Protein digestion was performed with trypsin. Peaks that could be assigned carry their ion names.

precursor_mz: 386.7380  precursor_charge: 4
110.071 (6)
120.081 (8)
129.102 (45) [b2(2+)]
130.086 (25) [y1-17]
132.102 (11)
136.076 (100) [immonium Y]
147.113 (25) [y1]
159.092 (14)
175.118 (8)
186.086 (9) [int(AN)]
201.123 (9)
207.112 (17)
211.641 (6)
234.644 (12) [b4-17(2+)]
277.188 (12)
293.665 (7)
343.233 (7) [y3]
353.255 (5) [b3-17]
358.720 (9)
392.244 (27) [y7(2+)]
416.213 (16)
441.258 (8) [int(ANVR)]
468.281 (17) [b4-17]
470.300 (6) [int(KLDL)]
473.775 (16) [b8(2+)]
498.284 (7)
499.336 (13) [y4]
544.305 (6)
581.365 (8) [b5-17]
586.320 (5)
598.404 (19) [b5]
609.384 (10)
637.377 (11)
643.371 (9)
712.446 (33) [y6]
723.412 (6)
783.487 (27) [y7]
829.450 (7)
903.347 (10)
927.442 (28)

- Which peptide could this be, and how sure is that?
  KKLDLYANVRPVK, high, 99%

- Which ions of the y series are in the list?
  y1, y3, y4, y6 and y7.

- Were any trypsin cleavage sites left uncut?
  Total missed: 2 (after K1 and K2).

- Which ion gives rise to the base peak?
  m/z 136.076 is identified as immonium Y, representing the immonium ion of tyrosine.

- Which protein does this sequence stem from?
  homoisocitrate dehydrogenase (SMACR_00496, A0A8S9A0K1), residues 97 to 109.